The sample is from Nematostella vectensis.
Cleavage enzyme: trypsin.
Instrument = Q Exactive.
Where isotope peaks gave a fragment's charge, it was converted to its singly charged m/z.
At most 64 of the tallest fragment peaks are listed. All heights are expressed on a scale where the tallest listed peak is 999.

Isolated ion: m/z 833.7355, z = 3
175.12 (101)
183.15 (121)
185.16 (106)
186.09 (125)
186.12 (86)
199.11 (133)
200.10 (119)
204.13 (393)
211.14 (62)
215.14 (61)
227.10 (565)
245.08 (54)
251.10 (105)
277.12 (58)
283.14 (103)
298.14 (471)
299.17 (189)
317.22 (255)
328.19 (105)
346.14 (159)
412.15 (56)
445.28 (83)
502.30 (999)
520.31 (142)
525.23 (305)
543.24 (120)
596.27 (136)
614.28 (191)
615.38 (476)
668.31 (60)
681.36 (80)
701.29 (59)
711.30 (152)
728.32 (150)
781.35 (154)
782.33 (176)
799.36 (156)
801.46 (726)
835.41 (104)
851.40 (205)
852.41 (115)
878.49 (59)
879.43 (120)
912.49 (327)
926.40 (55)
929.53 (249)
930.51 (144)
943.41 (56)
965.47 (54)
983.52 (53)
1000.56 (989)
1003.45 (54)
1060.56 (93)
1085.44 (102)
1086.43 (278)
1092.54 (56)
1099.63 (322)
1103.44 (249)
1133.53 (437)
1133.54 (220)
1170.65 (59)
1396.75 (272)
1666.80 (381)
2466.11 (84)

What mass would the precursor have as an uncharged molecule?
The m/z less the proton mass (1.00728), all multiplied by 3, is 2498.185 Da.

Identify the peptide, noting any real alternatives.
* EGENLANAGSC[Carbamidomethyl]PEAVAQWIGQLGK [0.99]

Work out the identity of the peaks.
  502.30 y5
  1000.56 y9
  801.46 y7
  227.10 int PE
  615.38 y6
  298.14 int PEA
  204.13 y2
  912.49 y8-NH3
  1099.63 y10
  525.23 b5-H2O
  1086.43 b11-NH3
  1396.75 y13
  317.22 y3
  1103.44 b11
  929.53 y8
  614.28 b6
  299.17 int NLA
  782.33 b8-NH3
  799.36 b8
  781.35 b8-H2O
  711.30 b7-NH3
  728.32 b7
  596.27 b6-H2O
  199.11 int PE-CO
  186.09 int AN
  543.24 b5
  200.10 int AQ
  1085.44 b11-H2O
  186.12 y2-H2O
  445.28 y4
  1170.65 y11
  412.15 b4-H2O
  1092.54 y21(2+)
  943.41 b10
  926.40 b10-NH3
  983.52 y9-NH3

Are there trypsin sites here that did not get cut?
No missed sites.

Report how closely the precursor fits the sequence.
The error is -0.5 ppm, given a calculated m/z of 833.7359.

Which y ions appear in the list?
y2, y3, y4, y5, y6, y7, y8, y9, y10, y11, y13 and y21.